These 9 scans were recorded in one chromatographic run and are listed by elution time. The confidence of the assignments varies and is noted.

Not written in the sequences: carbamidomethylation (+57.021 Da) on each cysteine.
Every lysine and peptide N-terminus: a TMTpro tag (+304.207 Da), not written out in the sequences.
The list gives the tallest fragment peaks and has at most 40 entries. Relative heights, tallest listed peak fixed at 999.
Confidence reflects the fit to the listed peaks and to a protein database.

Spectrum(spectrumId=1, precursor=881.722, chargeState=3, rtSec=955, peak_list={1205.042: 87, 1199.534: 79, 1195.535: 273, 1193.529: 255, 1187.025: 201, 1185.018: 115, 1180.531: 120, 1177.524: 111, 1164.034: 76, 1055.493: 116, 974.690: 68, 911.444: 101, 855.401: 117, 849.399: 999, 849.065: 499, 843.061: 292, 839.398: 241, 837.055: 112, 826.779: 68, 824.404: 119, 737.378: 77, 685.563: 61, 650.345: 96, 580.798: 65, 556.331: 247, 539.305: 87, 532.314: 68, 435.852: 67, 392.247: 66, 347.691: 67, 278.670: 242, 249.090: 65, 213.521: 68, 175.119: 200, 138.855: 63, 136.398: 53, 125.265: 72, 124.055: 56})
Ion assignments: 175.119 y1, 556.331 y5, 278.670 y5(2+), 392.247 b1, 650.345 b4, 737.378 b5, 824.404 b6, 911.444 b7, 1055.493 b9, 539.305 y5-17, 849.065 parent-98(3+), 849.399 parent-98(3+) M+1
Best match: SSGNSSSSGSGSGSTSAGSSS[+79.9663]PGARR
Confidence in the match: 0.65
Next best: n/a

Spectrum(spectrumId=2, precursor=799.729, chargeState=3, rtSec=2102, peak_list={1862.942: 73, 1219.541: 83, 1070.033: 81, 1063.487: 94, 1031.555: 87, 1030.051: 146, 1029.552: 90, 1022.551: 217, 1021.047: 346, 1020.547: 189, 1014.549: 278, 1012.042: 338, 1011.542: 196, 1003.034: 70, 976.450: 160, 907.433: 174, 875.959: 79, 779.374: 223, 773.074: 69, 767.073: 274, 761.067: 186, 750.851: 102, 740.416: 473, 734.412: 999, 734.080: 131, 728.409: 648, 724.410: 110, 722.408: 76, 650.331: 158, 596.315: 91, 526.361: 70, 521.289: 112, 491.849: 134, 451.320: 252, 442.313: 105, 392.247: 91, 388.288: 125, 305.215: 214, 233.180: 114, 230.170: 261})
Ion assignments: 451.320 y1, 442.313 y2(2+), 491.849 y3(2+), 392.247 b1, 521.289 b2, 650.331 b3, 779.374 b4, 907.433 b5, 526.361 y4-98(2+), 976.450 b6-18, 1063.487 b7-18, 767.073 parent-98(3+), 305.215 tag ion
Best match: SEEEQSSS[+79.9663]S[+79.9663]VKK
Confidence in the match: 0.40
Next best: SEEEQS[+79.9663]SSS[+79.9663]VKK - 0.30; SEEEQSS[+79.9663]SS[+79.9663]VKK - 0.25
These differ only in where the modification sits.

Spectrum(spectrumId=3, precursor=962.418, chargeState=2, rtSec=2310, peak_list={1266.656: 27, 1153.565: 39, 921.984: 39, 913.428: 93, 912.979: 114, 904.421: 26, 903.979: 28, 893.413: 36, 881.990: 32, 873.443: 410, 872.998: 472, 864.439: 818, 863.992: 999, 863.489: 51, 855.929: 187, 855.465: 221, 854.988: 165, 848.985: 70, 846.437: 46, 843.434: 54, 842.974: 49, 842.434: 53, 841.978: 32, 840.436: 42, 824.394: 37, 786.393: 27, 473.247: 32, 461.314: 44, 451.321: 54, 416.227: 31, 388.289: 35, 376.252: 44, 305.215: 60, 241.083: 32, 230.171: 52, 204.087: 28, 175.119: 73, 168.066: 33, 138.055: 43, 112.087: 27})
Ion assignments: 175.119 y1, 416.227 y4, 473.247 y5, 824.394 y8, 376.252 b1, 893.413 y9-98, 913.428 parent-98(2+), 112.087 immonium R-17, 305.215 tag ion
Best match: AFS[+79.9663]SRS[+79.9663]YTSGPGSR
Confidence in the match: 0.40
Next best: AFSS[+79.9663]RS[+79.9663]YTSGPGSR - 0.30; AFS[+79.9663]S[+79.9663]RSYTSGPGSR - 0.05; AFS[+79.9663]SRSYTS[+79.9663]GPGSR - 0.05
These differ only in where the modification sits.

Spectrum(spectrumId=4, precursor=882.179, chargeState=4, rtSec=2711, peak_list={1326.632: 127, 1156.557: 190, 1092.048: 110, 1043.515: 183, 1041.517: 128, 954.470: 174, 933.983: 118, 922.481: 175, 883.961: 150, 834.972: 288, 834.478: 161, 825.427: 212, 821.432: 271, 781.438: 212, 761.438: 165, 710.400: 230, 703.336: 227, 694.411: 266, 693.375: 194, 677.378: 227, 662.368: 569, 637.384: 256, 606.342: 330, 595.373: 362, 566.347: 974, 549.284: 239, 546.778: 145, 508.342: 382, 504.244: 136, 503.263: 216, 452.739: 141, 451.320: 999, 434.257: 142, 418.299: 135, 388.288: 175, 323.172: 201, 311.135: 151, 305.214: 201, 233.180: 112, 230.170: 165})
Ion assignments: 451.320 y1, 637.384 y3, 434.257 b1, 549.284 b2, 662.368 b3, 546.778 y8-18(2+), 703.336 y11-98(2+), 305.214 tag ion
Best match: EDLPAENGETKTEES[+79.9663]PASDEAGEK
Confidence in the match: 0.50
Next best: EDLPAENGETKTEESPAS[+79.9663]DEAGEK - 0.30
These differ only in where the modification sits.

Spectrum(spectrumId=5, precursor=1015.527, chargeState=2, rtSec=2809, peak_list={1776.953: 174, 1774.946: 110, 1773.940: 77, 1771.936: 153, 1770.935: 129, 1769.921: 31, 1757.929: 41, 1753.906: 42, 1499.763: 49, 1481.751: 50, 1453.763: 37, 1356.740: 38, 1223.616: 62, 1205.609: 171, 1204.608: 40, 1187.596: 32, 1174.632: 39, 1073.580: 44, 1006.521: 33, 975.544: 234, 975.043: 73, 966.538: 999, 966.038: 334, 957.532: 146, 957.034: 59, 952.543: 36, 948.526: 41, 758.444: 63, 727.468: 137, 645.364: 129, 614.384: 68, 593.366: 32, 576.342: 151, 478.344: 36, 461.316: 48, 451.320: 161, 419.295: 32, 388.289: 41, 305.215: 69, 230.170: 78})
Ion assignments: 451.320 y1, 614.384 y2, 727.468 y3, 1073.580 y7, 1174.632 y8, 461.316 b1, 576.342 b2, 1356.740 y10-98, 645.364 b3-98, 758.444 b4-98, 1205.609 b9-98, 1481.751 b11-98, 966.538 parent-98(2+), 1006.521 parent-18(2+), 305.215 tag ion
Best match: RDS[+79.9663]LTGSSDLYK
Confidence in the match: 0.98
Next best: n/a

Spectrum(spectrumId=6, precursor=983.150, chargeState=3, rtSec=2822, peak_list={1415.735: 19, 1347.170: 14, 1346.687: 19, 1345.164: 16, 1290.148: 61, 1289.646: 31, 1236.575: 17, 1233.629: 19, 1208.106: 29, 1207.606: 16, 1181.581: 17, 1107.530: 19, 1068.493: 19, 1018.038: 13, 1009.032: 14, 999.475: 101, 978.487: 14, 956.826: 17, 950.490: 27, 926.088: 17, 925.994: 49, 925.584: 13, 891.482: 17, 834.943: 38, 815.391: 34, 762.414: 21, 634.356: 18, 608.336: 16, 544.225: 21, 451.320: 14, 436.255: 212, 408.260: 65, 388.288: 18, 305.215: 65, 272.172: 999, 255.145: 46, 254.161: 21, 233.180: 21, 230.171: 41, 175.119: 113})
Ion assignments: 175.119 y1, 272.172 y2, 815.391 y7, 999.475 y9, 436.255 b1, 634.356 b3, 762.414 b4, 978.487 b6, 1107.530 b7, 1236.575 b8, 834.943 b9(2+), 891.482 b10(2+), 254.161 y2-18, 255.145 y2-17, 1068.493 y10-98, 1181.581 y11-98, 925.994 b11-98(2+), 1018.038 b13-98(2+), 1289.646 b18-98(2+), 408.260 a1, 950.490 parent-98(3+), 544.225 int PTTED, 305.215 tag ion, 1290.148 b18-98(2+) M+1
Best match: MPTQSEEEKLS[+79.9663]PSPTTEDPR
Confidence in the match: 0.99
Next best: n/a

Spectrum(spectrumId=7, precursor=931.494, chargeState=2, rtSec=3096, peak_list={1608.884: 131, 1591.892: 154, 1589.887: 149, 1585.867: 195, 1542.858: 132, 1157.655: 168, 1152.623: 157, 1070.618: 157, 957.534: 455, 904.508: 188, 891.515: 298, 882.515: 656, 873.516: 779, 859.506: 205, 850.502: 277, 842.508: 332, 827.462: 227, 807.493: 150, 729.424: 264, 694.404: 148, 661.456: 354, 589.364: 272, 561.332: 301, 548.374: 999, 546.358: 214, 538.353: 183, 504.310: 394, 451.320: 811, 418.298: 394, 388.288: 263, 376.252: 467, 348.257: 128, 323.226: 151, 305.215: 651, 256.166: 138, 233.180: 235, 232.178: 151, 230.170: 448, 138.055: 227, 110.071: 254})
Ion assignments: 451.320 y1, 538.353 y2, 376.252 b1, 504.310 b2, 561.332 b3, 729.424 b5, 842.508 b6, 957.534 b7, 1070.618 b8, 1157.655 b9, 694.404 y4-98, 807.493 y5-98, 348.257 a1, 882.515 parent-98(2+), 305.215 tag ion
Best match: AQGPAIDLSS[+79.9663]SK
Confidence in the match: 0.75
Next best: AQGPAIDLS[+79.9663]SSK - 0.05; AQGPAIDLSSS[+79.9663]K - 0.05
These differ only in where the modification sits.

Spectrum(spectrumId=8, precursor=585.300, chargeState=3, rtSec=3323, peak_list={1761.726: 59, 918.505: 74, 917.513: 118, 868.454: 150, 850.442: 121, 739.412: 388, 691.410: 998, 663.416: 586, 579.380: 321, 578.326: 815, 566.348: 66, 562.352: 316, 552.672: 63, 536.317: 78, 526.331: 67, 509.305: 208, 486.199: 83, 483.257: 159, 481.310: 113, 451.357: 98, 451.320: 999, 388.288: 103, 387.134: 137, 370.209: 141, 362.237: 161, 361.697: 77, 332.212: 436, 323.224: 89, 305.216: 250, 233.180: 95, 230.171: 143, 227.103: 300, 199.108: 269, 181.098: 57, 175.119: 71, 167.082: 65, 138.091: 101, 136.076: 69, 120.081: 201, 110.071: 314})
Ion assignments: 451.320 y1, 579.380 y2, 739.412 y3, 370.209 y3(2+), 868.454 y4, 483.257 y5(2+), 362.237 b1, 509.305 b2, 562.352 y2-17, 361.697 y3-17(2+), 850.442 y4-18, 578.326 b3-98, 691.410 b4-98, 917.513 b6-98, 481.310 a2, 199.108 int PE-28, 227.103 int PE, 387.134 int PEC, 120.081 immonium F, 305.216 tag ion
Best match: GFS[+79.9663]IPECQK
Confidence in the match: 0.99
Next best: n/a

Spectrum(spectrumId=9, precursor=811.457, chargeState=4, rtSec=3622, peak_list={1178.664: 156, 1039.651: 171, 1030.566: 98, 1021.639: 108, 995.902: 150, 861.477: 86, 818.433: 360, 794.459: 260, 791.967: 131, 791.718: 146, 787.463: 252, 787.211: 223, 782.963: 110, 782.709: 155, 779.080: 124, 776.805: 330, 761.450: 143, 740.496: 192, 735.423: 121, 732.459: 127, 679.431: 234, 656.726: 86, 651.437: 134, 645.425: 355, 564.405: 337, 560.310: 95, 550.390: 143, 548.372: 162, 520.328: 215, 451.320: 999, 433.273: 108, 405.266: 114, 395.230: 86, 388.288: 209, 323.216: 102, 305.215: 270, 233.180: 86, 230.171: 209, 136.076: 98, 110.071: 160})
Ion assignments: 451.320 y1, 564.405 y2, 679.431 y3, 794.459 y4, 1178.664 y8, 433.273 b1, 818.433 b5-98, 395.230 int PLPS, 305.215 tag ion
Best match: QNTST[+79.9663]PVRKPGPLPSSLDDLK
Confidence in the match: 0.45
Next best: QNTS[+79.9663]TPVRKPGPLPSSLDDLK - 0.25; QNT[+79.9663]STPVRKPGPLPSSLDDLK - 0.20
These differ only in where the modification sits.

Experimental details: Source organism: Homo sapiens. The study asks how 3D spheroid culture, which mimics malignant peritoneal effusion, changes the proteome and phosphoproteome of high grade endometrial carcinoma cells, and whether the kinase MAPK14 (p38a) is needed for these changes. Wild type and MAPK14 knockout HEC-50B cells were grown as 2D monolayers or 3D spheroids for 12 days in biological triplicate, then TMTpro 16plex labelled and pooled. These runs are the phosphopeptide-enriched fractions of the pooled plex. Recorded for this sample: strain: HEC-50B; material: cells; time: 12 days culture; extract: phosphopeptides (Fe-NTA enrichment); mixed conditions: wild type and MAPK14 knockout, 2D monolayer and 3D spheroid; fraction: 3. For digestion, trypsin was used. Peptides were fragmented with HCD and the spectra were recorded on Orbitrap Exploris 480.